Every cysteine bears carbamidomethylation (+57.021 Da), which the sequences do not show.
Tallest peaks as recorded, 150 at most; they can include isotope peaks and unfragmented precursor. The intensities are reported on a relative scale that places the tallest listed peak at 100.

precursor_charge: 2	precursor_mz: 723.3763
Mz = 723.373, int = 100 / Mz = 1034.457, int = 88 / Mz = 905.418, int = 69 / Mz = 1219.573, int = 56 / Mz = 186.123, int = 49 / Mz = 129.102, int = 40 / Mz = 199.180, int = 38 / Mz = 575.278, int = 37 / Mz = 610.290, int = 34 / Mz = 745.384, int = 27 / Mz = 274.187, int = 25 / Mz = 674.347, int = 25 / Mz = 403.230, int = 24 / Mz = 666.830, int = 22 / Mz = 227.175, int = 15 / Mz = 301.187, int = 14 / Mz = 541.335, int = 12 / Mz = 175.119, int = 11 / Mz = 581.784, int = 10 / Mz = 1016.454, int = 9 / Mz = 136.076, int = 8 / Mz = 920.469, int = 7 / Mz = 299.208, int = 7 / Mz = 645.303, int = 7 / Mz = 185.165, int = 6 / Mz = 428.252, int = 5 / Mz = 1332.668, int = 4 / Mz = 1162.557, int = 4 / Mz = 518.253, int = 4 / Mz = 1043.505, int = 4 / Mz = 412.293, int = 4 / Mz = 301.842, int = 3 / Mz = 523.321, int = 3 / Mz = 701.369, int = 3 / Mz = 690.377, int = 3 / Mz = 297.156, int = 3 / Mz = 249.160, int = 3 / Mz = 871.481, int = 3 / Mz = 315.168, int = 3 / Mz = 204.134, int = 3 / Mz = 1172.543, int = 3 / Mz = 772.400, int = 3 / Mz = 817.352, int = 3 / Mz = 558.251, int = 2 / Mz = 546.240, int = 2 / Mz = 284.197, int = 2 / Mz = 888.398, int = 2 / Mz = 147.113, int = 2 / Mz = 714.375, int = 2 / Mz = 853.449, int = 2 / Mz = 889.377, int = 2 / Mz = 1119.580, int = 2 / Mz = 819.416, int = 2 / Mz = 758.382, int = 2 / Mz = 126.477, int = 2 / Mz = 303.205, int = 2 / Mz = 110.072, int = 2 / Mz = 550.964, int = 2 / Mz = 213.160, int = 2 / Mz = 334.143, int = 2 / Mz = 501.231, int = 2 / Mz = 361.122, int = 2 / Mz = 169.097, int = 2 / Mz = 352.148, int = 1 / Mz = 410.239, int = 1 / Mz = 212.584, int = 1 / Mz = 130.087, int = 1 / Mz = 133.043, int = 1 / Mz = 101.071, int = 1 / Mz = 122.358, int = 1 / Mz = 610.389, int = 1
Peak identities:
p^2 723.373
y(9) 1034.457
y(8) 905.418
y(11) 1219.573
internal GK 186.123
a(2) 199.180
y(5) 575.278
y(11)^2 610.290
y(7) 745.384
y(2) 274.187
y(6) 674.347
y(3) 403.230
y(12)^2 666.830
b(2) 227.175
b(5) 541.335
y(1) 175.119
y(10)^2 581.784
y(9)-18 1016.454
internal LGK 299.208
internal LGKE 428.252
y(12) 1332.668
y(10) 1162.557
y(4) 518.253
b(10) 1043.505
b(4) 412.293
b(5)-18 523.321
b(6) 701.369
internal GKE-18 297.156
b(8) 871.481
internal GKE 315.168
b(7) 772.400
y(5)-17 558.251
b(3) 284.197
y(8)-17 888.398
p-18^2 714.375
b(8)-18 853.449
y(4)-17 501.231
imm(C(cam)) 133.043
Suggested sequence: ILGKECAVGDEVR
Certainty: 99%
Formula: C60H104N18O21S
Calculated mass: 1444.7344 Da
Mass error: +2.5 ppm
Intensity explained: 84%
Bonds covered: 12 of 12
Protein: Mannose-1-phosphate guanyltransferase (SMACR_06963, A0A8S8ZJ48)
Residues whose order the peaks leave open: none

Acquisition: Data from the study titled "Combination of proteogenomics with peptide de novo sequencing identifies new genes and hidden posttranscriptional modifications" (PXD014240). Origin (species): Sordaria macrospora. Proteolytic enzyme: trypsin.